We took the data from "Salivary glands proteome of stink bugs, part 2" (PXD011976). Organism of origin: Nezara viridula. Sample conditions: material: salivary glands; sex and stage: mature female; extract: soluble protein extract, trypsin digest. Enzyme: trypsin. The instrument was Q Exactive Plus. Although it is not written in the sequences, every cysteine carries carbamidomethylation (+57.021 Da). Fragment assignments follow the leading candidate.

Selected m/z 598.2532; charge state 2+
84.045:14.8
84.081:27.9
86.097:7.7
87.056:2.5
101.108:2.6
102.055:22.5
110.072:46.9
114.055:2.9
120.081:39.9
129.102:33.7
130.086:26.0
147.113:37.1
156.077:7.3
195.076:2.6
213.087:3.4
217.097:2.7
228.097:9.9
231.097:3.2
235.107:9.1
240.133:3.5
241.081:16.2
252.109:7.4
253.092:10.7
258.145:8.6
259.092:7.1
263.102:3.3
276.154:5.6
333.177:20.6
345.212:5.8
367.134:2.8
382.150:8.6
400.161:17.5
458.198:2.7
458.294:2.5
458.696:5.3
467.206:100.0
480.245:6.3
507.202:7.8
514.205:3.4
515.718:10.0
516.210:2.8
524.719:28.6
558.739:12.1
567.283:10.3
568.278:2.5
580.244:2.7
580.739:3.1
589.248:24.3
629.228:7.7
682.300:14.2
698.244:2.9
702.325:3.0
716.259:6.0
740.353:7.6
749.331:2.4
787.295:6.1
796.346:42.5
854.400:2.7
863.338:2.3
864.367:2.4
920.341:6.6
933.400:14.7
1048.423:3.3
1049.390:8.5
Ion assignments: 147.113: y1, 276.154: y2, 333.177: y3, 480.245: y4, 567.283: y5, 682.300: y6, 796.346: y7, 933.400: y8, 467.206: y8^2, 1048.423: y9, 524.719: y9^2, 263.102: b2, 400.161: b3, 514.205: b4, 629.228: b5, 716.259: b6, 863.338: b7, 920.341: b8, 1049.390: b9, 129.102: y1-H2O, 130.086: y1-NH3, 258.145: y2-H2O, 458.198: y8-H2O^2, 458.696: y8-NH3^2, 515.718: y9-H2O^2, 516.210: y9-NH3^2, 382.150: b3-H2O, 698.244: b6-H2O, 235.107: a2, 589.248: parent-H2O^2, 252.109: internal-HN, 253.092: internal-DH, 367.134: internal-DHN, 84.045: immonium E-H2O, 84.081: immonium K-NH3, 87.056: immonium N, 101.108: immonium K, 102.055: immonium E, 110.072: immonium H, 120.081: immonium F
Sequence: FDHNDSFGEK
Conf.: 0.99
Theoretical neutral mass: 1194.4942 Da | Explained intensity: 84% | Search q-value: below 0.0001 | Taxon: Nezara viridula | Precursor neutral mass: 1194.492 Da | Order not shown by the fragments: none